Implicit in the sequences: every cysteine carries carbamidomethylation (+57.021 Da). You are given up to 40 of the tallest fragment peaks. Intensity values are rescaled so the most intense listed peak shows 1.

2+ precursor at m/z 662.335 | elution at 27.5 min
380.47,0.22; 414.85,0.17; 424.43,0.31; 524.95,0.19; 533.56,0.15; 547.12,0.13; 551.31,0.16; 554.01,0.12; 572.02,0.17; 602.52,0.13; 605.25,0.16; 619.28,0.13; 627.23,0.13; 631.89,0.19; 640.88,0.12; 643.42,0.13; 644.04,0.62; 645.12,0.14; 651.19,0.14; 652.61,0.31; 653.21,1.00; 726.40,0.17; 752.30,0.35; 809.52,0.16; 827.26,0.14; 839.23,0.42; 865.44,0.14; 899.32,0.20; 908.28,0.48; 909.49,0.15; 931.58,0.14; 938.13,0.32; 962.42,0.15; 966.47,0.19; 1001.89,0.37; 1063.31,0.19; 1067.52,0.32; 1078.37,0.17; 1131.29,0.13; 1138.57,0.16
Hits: {"NAATTLTAEEFR": "firm, 99%"}
Formula: C56H90N16O21
Share of listed intensity explained: 29%
Bonds covered: 7 of 11
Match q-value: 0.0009
Peaks accounted for: precursor-18(2+) at 653.21; y6 at 752.30; y9 at 1067.52; y8 at 966.47; b8-18 at 726.40; y10 at 1138.57; y11(2+) at 605.25; y7 at 865.44; y5 at 651.19

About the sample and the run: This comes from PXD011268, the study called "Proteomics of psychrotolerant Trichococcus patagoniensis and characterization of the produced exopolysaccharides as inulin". Sample organism: Trichococcus patagoniensis. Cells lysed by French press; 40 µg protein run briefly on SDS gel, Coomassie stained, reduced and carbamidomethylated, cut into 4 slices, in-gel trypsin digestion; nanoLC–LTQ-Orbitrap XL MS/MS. Conditions of this sample: strain: DSM 18806T; material: cells; treatment: growth at 30 °C; extract: French press lysate, in-gel tryptic digest; fraction: gel slice d. Cleaved with trypsin. Ion dissociation was performed by CID. Fragment tolerance: 0.5 m/z.